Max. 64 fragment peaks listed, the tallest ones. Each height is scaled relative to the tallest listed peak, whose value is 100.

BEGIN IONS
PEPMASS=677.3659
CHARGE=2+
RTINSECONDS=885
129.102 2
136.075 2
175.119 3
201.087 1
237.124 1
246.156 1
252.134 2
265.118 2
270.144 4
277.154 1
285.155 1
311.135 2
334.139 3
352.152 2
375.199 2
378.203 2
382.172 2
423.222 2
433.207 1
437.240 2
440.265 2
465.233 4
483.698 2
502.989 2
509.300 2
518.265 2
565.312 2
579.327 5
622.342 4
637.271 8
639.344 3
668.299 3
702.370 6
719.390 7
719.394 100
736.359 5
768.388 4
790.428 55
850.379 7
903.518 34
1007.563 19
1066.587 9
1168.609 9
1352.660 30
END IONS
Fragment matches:
175.119	y1 +R
565.312	y5
622.342	y6 +G
719.394	y7 +P
790.428	y8 +A
903.518	y9 +L
1066.587	y10 +Y
702.370	y7-NH3
270.144	b3-H2O
433.207	b4-H2O
237.124	int(TY-CO)
265.118	int(TY)
277.154	int(YL)
334.139	int(STY-H2O)
352.152	int(STY)
378.203	int(TYL)
465.233	int(STYL)
136.075	imm. Y
Putative peptide: VSTYLAPGGPHVR
Match probability: 0.99
PTMs: none
Calculated monoisotopic mass: 1352.7201 Da
Share of listed intensity explained: 65%
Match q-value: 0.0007
Species: Chlamydomonas reinhardtii
Residues whose order the peaks leave open: V1-T3, G9-V12

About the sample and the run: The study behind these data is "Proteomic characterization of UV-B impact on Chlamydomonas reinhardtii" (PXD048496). Sample organism: Chlamydomonas reinhardtii. Recorded for this sample: material: cells, membrane-enriched pellet; treatment: control (UV-B blocked); time: 16 h; medium: High Salt Medium. Protease used: trypsin. Spectra were acquired on Q Exactive HF.